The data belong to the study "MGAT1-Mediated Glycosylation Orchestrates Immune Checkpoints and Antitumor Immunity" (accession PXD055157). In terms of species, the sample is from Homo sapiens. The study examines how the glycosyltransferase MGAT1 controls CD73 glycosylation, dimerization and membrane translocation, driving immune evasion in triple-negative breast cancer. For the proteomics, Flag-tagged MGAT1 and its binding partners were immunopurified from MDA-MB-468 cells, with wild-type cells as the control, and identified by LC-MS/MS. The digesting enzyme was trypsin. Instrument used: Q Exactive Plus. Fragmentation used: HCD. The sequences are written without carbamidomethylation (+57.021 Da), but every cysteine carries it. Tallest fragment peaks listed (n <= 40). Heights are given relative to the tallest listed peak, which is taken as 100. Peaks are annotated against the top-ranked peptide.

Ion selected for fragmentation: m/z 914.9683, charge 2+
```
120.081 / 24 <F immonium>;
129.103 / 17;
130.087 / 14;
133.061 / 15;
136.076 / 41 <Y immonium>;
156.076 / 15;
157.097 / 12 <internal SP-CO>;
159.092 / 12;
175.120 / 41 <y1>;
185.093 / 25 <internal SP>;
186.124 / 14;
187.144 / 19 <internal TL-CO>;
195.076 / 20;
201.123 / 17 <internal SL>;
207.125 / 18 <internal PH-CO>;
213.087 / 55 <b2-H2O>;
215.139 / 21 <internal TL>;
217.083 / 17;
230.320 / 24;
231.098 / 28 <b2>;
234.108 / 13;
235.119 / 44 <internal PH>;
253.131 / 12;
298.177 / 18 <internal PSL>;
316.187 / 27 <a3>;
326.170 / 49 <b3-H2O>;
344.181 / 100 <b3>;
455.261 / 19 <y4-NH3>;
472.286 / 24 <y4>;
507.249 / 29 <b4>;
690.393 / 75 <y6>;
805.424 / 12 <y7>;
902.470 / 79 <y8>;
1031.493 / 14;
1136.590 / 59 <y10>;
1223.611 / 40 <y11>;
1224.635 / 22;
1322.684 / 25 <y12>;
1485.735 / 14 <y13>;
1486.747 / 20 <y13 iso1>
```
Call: (ac)-STLYVSPHPDAFPSLR
Chance of being right: 0.99
Theoretical neutral mass: 1827.9155 Da; Precursor mass error: +3.6 ppm; Matched intensity: 82%; Bond coverage: 10 of 15; Protein: Valine--tRNA ligase (VARS1, P26640); Location: 2-17; Order taken from the database: S1-T2, P7-H8, A11-F12, P13-L15